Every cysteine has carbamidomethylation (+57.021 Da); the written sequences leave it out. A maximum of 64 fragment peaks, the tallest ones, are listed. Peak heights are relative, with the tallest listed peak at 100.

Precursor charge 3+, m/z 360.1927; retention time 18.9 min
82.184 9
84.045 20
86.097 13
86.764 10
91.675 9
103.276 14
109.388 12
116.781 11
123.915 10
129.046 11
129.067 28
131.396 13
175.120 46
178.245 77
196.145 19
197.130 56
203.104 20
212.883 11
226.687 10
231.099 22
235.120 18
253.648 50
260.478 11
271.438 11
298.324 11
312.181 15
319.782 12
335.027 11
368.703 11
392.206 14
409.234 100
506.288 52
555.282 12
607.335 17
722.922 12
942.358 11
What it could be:
1. QITETPPHR (99%)
Elemental formula: C46H75N15O15
Theoretical neutral mass: 1077.5567 Da
Precursor error: -0.4 ppm
Share of listed intensity explained: 50%
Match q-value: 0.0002
Measured neutral mass: 1077.556 Da
Assignments: E-H2O immonium (84.05), L/I immonium (86.10), y1 (175.12), internal TE-CO (203.10), internal TE (231.10), internal PH (235.12), y4++ (253.65), y2 (312.18), y3-NH3 (392.21), y3 (409.23), y4 (506.29), b5-H2O (555.28), y5 (607.34)

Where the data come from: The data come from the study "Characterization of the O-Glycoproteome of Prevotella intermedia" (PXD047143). This sample is of Prevotella intermedia ATCC 25611 = DSM 20706 origin. Sample conditions: strain: ATCC 25611. Proteolysis was carried out with trypsin. The mass spectrometer was Orbitrap Fusion Lumos.